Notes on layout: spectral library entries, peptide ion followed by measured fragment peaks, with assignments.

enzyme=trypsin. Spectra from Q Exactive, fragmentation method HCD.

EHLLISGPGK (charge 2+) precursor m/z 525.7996
[110.071,43] (immonium H)
[126.177,7]
[129.102,54] (y1-18)
[130.086,19] (y1-17)
[136.075,14]
[147.112,33] (y1)
[156.077,11]
[157.097,9]
[157.133,54]
[166.060,12]
[176.082,14]
[185.128,12]
[200.102,12]
[204.077,9]
[204.134,12] (y2)
[221.102,51]
[226.118,8]
[239.115,9] (a2)
[249.097,100] (b2-18)
[249.121,13]
[250.080,14]
[251.150,8] (int(HL))
[265.268,8]
[267.107,85] (b2)
[276.352,7]
[301.186,31] (y3)
[357.638,8]
[358.207,33] (y4)
[362.181,37] (b3-18)
[380.193,43] (b3)
[445.238,58] (y5)
[447.268,11]
[461.278,18] (y9^2)
[475.270,15] (b4-18)
[508.279,11]
[558.320,27] (y6)
[671.407,37] (y7)
[784.490,52] (y8)
[867.410,21]
[951.426,14]
Conf.: 99%

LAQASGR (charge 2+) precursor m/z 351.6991
[101.071,42] (immonium Q)
[110.071,26]
[112.087,10] (immonium R-17)
[115.087,12]
[116.071,10]
[120.081,76]
[122.096,10]
[126.091,13]
[129.102,37]
[130.086,19]
[142.086,14]
[147.112,28]
[155.081,16]
[157.133,100] (a2)
[158.092,35] (y1-17)
[172.108,13] (int(AQ-28))
[175.119,61] (y1)
[178.085,18]
[183.076,14]
[185.056,10]
[185.128,36] (b2)
[187.143,13]
[200.102,28] (int(AQ))
[215.114,13] (y2-17)
[232.140,22] (y2)
[250.632,57] (y5-18^2)
[267.133,10]
[269.587,12]
[274.187,23]
[302.145,10] (y3-17)
[319.171,41] (y3)
[322.110,12]
[343.123,12]
[364.091,13]
[390.208,90] (y4)
[496.145,13]
[500.256,22] (y5-18)
[501.241,38] (y5-17)
[518.267,77] (y5)
[589.304,60] (y6)
Conf.: 99%

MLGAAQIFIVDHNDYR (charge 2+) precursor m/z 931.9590
[101.071,15] (immonium Q)
[104.053,11] (immonium M)
[110.072,19] (immonium H)
[120.081,30] (immonium F)
[129.102,24]
[136.076,30] (immonium Y)
[143.118,16] (int(LG-28))
[145.049,10]
[171.112,17] (int(LG))
[172.116,19]
[175.119,23] (y1)
[197.128,11]
[200.103,25] (int(AQ))
[203.102,13]
[217.137,48] (a2)
[242.150,19] (int(QI))
[245.131,24] (b2)
[255.146,12]
[263.069,13]
[271.143,10]
[272.171,11]
[302.154,34] (b3)
[313.188,16] (int(AQI))
[338.182,100] (y2)
[345.191,11]
[346.124,12]
[373.191,19] (b4)
[444.222,11] (b5)
[484.222,13]
[596.350,58]
[704.309,52] (y5)
[724.444,15]
[795.477,18]
[819.330,18] (y6)
[838.397,12]
[918.398,25] (y7)
[1031.471,21] (y8)
[1178.558,32] (y9)
[1291.640,12] (y10)
[1292.642,13] (y10 isotope)
Conf.: 99%

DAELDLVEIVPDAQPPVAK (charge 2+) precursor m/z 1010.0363
[120.080,14]
[129.102,11] (y1-18)
[136.075,100]
[141.101,9]
[143.117,12] (int(VA-28))
[159.075,17] (a2)
[169.096,16]
[171.111,22] (int(VA))
[187.069,22] (b2)
[201.123,9] (y2-17)
[218.148,9] (y2)
[229.117,17] (int(LD))
[235.142,13]
[284.122,17] (int(PDA))
[289.151,16]
[316.111,26] (b3)
[334.174,58]
[342.200,12] (int(LDL))
[358.157,10] (int(ELD))
[365.216,9] (int(PPVA))
[383.227,15]
[399.148,21]
[412.181,9] (int(PDAQ))
[414.268,12] (y4)
[429.191,16] (b4)
[457.224,9] (int(DLVE))
[511.320,98] (y5)
[526.210,12] (b5-18)
[544.220,22] (b5)
[657.302,18] (b6)
[710.411,9] (y7)
[728.297,11]
[850.938,10]
[851.439,12]
[885.410,9] (b8)
[922.494,40] (y9)
[923.508,18]
[934.984,9]
[1021.552,16] (y10)
[1022.570,14]
Conf.: 99%

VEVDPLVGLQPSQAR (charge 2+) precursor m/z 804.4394
[102.055,6] (immonium E)
[116.071,6]
[175.119,10] (y1)
[183.149,31] (int(PL-28))
[185.164,60] (int(LV-28))
[187.071,6]
[201.123,53] (a2)
[211.143,48] (int(PL))
[213.087,6] (int(DP))
[213.159,33] (int(LV))
[229.117,86] (b2)
[286.140,9]
[300.156,8]
[310.212,16] (int(PLV))
[326.137,6]
[326.171,18] (int(DPL))
[328.186,10] (b3)
[344.146,6] (int(EVD))
[367.233,7] (int(PLVG))
[399.223,7]
[425.238,9] (int(VDPL))
[443.216,11] (b4)
[491.244,9]
[558.298,66] (y5)
[583.334,20] (y11^2)
[638.314,11]
[653.349,9] (b6)
[686.356,24] (y6)
[752.415,6] (b7)
[796.384,13]
[799.433,13] (y7)
[856.461,100] (y8)
[883.411,23]
[955.529,35] (y9)
[982.486,8]
[1068.611,6] (y10)
[1097.498,20]
[1165.664,34] (y11)
[1267.600,10]
[1396.647,8]
Conf.: 99%

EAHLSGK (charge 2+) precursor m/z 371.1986
[102.055,6] (a1)
[110.071,49] (immonium H)
[129.054,4]
[129.102,30] (y1-18)
[130.086,15] (y1-17)
[147.076,3]
[147.112,15] (y1)
[155.081,8]
[156.077,3]
[173.092,12] (a2)
[175.119,6]
[183.076,3] (b2-18)
[186.123,5] (y2-18)
[204.133,12] (y2)
[209.104,6] (int(AH))
[209.139,4]
[223.154,7] (int(HL-28))
[251.149,10] (int(HL))
[266.998,5]
[268.977,10]
[271.158,19] (y5^2)
[285.009,100]
[286.008,3]
[291.165,20] (y3)
[292.139,9]
[299.061,5]
[306.675,4] (y6^2)
[308.158,4]
[320.134,30] (b3-18)
[338.147,7] (b3)
[355.069,42]
[362.190,10] (precursor-18^2)
[395.200,3] (int(HLSG))
[404.249,14] (y4)
[405.217,3]
[413.212,3]
[433.217,5] (b4-18)
[520.248,4] (b5-18)
[541.307,4] (y5)
[577.275,3] (b6-18)
Conf.: 99%